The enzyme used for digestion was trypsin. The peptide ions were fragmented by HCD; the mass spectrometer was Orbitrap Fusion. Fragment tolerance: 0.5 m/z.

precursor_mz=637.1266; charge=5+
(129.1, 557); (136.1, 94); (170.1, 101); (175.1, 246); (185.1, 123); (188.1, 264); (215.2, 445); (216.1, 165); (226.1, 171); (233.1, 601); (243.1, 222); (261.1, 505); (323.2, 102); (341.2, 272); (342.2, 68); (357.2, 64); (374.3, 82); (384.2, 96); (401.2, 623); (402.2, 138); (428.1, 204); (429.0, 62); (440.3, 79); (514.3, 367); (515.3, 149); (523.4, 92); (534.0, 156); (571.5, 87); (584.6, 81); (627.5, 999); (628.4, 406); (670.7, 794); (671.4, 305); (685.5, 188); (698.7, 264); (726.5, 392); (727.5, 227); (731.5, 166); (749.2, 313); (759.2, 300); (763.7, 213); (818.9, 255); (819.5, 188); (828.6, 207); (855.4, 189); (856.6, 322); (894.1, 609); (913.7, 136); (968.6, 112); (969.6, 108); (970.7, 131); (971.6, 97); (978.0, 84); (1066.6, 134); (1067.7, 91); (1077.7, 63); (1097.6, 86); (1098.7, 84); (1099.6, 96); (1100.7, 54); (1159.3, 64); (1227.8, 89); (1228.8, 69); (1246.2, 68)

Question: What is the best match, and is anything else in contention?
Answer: MELEPQHYDVDISKELSTPDKVLIPER
P(correct): 0.99

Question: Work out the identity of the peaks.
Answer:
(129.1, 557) [unassigned]; (136.1, 94) [Imm-Y]; (170.1, 101) [unassigned]; (175.1, 246) [y1+]; (185.1, 123) [unassigned]; (188.1, 264) [unassigned]; (215.2, 445) [unassigned]; (216.1, 165) [unassigned]; (226.1, 171) [unassigned]; (233.1, 601) [a2+]; (243.1, 222) [b2-H2O+]; (261.1, 505) [b2+]; (323.2, 102) [unassigned]; (341.2, 272) [unassigned]; (342.2, 68) [unassigned]; (357.2, 64) [b3-NH3+]; (374.3, 82) [b3+]; (384.2, 96) [y3-NH3+]; (401.2, 623) [y3+]; (402.2, 138) [y3+ isotope]; (428.1, 204) [unassigned]; (429.0, 62) [unassigned]; (440.3, 79) [unassigned]; (514.3, 367) [y4+]; (515.3, 149) [y4+ isotope]; (523.4, 92) [unassigned]; (534.0, 156) [y9++]; (571.5, 87) [y15+++]; (584.6, 81) [y10++]; (627.5, 999) [y5+]; (628.4, 406) [y5+ isotope]; (670.7, 794) [unassigned]; (671.4, 305) [unassigned]; (685.5, 188) [unassigned]; (698.7, 264) [unassigned]; (726.5, 392) [y6+]; (727.5, 227) [y6+ isotope]; (731.5, 166) [unassigned]; (749.2, 313) [y13++]; (759.2, 300) [unassigned]; (763.7, 213) [unassigned]; (818.9, 255) [y21+++]; (819.5, 188) [unassigned]; (828.6, 207) [unassigned]; (855.4, 189) [unassigned]; (856.6, 322) [y15++]; (894.1, 609) [y23+++]; (913.7, 136) [unassigned]; (968.6, 112) [unassigned]; (969.6, 108) [y8+]; (970.7, 131) [y17++]; (971.6, 97) [unassigned]; (978.0, 84) [unassigned]; (1066.6, 134) [y9+]; (1067.7, 91) [y9+ isotope]; (1077.7, 63) [y19++]; (1097.6, 86) [unassigned]; (1098.7, 84) [unassigned]; (1099.6, 96) [unassigned]; (1100.7, 54) [unassigned]; (1159.3, 64) [y20++]; (1227.8, 89) [y21++]; (1228.8, 69) [unassigned]; (1246.2, 68) [unassigned]

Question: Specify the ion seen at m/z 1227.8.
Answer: Ion y21++ is the peak at m/z 1227.8: the last 21 residues (HYDVDISKELSTPDKVLIPER), charge 2+.

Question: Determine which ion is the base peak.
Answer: The peak at m/z 627.5 comes from y5+, that is, the last 5 residues (LIPER), charge 1+.

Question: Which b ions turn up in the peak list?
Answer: b2 and b3.

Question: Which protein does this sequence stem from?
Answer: Pleckstrin homology domain-containing family A member 6 (Plekha6, Q7TQG1), residues 1028 to 1054.